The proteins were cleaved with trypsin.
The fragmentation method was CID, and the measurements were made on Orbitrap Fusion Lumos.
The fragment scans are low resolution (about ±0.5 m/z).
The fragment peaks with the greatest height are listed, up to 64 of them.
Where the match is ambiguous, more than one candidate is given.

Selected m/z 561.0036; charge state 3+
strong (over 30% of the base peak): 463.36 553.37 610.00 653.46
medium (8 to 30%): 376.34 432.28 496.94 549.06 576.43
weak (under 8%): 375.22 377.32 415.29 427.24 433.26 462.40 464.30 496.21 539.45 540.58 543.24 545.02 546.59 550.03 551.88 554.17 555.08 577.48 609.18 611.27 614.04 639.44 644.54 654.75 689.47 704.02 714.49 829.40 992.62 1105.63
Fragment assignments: 376.34 y1, 377.32 y1+i, 415.29 b6^2, 463.36 y2, 464.30 y2+i, 496.94 b7^2, 553.37 b8^2, 576.43 y3, 577.48 y3+i, 610.00 b9^2, 644.54 b10-18^2, 653.46 b10^2, 714.49 b5, 829.40 b6, 992.62 b7, 1105.63 b8
Call: (+229.16)-AQSVVDYLISK(+229.16)
Conf.: 99%
Also possible: -
Formula: C71[13C]8H131N15[15N]2O22 | Monoisotopic mass: 1679.9864 Da | Mass error: +1.5 ppm | Explained intensity: 83% | Cleavages seen: 6 of 10 | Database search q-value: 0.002 | Measured neutral mass: 1679.989 Da